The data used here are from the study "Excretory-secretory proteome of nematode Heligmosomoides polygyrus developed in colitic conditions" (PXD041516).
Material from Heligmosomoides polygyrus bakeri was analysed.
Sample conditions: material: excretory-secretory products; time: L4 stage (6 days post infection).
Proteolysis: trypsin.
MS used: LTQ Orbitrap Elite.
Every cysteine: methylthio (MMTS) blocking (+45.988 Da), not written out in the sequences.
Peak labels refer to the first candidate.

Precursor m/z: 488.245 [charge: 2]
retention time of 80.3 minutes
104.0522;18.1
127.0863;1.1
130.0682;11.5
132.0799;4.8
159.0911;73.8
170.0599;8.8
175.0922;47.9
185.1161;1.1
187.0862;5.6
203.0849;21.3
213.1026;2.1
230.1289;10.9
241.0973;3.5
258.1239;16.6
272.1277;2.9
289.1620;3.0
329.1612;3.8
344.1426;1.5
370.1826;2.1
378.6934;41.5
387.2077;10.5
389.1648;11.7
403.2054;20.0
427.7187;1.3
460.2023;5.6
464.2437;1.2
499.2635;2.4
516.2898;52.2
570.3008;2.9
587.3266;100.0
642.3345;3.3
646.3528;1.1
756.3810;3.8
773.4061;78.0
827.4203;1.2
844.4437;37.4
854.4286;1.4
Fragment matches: y2 289.1620 | y3 403.2054 | y4 516.2898 | y5 587.3266 | y6 773.4061 | y6(2+) 387.2077 | y7 844.4437 | b2 203.0849 | b3 389.1648 | b4 460.2023 | y4-NH3 499.2635 | y5-NH3 570.3008 | y6-NH3 756.3810 | y6-NH3(2+) 378.6934 | y7-NH3 827.4203 | a2 175.0922 | int. AW-CO 230.1289 | int. AW 258.1239 | int. AWA 329.1612 | M immonium 104.0522 | W immonium 159.0911
Candidate: MAWALNNR
Posterior probability: 99%
Mods: none | Formula: C42H66N14O11S | Theoretical neutral mass: 974.4756 Da | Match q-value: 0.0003 | Precursor neutral mass: 974.475 Da | Order taken from the database: N7-R8